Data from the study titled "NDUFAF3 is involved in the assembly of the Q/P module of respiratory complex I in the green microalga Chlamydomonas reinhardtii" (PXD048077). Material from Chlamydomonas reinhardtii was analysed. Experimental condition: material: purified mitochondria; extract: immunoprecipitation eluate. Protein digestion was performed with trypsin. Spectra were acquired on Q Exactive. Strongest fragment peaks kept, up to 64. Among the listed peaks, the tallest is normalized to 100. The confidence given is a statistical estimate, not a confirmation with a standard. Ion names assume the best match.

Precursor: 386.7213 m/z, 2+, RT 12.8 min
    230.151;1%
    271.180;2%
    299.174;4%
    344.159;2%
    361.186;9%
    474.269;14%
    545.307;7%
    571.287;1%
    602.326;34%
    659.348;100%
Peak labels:
361.186	y3 +EGR
474.269	y4 +I
545.307	y5 +A
602.326	y6 +G
659.348	y7 +G
299.174	b4
344.159	y3-17
271.180	a4
Putative peptide: LGGAIEGR
ID confidence: high, 99%
Next best: -
Modifications: none
Chemical formula: C32H57N11O11
Calculated monoisotopic mass: 771.4239 Da
Intensity explained: 99%
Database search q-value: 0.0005
Source protein: Uncharacterized protein (CHLRE_02g077200v5, A0A2K3E093)
Order not shown by the fragments: E6-R8